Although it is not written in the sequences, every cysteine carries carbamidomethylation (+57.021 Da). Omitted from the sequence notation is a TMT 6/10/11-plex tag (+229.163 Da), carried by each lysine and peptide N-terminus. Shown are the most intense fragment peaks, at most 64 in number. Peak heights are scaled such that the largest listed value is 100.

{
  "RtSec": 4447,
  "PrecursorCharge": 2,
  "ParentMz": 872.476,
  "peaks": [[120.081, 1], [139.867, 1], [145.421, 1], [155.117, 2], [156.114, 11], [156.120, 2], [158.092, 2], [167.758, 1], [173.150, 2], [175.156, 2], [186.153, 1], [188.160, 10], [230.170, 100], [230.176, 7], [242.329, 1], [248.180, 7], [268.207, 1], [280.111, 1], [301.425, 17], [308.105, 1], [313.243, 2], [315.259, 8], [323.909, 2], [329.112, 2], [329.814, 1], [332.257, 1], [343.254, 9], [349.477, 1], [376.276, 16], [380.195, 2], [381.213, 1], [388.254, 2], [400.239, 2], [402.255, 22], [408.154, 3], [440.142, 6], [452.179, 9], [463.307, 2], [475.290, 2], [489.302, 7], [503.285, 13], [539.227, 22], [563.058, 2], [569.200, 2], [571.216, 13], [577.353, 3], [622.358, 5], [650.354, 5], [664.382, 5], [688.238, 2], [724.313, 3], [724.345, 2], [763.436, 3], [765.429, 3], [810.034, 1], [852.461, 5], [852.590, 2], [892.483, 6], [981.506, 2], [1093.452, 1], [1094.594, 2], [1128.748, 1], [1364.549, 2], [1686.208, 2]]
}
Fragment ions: y1 = 376.276, y2 = 463.307, y3 = 577.353, y4 = 664.382, y5 = 765.429, y6 = 852.461, y7 = 981.506, y8 = 1094.594, b1 = 343.254, b2 = 503.285, b3 = 650.354, b4 = 763.436, b5 = 892.483, a1 = 315.259, a2 = 475.290, a3 = 622.358, imm F = 120.081, intact tag = 230.170
Call: LCFLESTSNSK, probability 0.99
Mods: only the fixed ones | Chemical formula: C70[13C]8H128N16[15N]2O24S | Calculated monoisotopic mass: 1742.9279 Da | Matched intensity: 50% | Backbone bonds with an ion: 10 of 10 | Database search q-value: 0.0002 | Species: Mus musculus | Order taken from the database: none

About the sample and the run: The sample is from Mus musculus. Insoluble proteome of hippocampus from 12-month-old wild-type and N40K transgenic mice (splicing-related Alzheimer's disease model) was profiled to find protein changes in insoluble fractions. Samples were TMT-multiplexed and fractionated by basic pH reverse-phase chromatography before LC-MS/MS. Recorded for this sample: run type: fraction series; material: hippocampus; time: 12 months of age; extract: RIPA-insoluble fraction (8 M urea, 2% SDS); tmt mix: wild type and N40K transgenic; fraction: 28. The protein sample was treated with trypsin for digestion. Instrument and fragmentation method: Q Exactive HF, HCD.